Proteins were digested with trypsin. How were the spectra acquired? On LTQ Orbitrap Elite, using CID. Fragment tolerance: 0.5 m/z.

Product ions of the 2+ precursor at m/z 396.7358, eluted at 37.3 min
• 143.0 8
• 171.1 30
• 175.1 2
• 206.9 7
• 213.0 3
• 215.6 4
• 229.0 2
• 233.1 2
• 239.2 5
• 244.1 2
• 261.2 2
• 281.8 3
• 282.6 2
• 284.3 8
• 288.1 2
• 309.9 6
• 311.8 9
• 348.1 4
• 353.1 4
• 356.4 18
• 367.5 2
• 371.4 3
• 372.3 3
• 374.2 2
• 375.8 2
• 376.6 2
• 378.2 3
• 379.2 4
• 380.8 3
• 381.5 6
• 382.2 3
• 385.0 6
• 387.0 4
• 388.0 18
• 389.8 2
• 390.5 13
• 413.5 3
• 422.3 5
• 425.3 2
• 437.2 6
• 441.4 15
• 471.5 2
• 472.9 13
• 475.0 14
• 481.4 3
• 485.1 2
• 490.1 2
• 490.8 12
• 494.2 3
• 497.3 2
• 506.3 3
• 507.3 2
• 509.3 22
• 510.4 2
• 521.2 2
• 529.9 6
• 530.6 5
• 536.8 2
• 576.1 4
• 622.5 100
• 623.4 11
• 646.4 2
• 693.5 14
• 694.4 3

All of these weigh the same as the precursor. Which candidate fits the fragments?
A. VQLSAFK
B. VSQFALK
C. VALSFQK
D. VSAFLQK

The answer is C. The b and y ions that match come to 2 for A, 3 for B, 9 for C and 3 for D.

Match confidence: 99%
Peaks accounted for:
ion	m/z
y3	422.3
y4	509.3
y5	622.5
y5²⁺	311.8
y6	693.5
b2	171.1
b3	284.3
b4	371.4
b6	646.4
a2	143.0
parent-H2O²⁺	388.0
y4 13C	510.4
y5 13C	623.4
y6 13C	694.4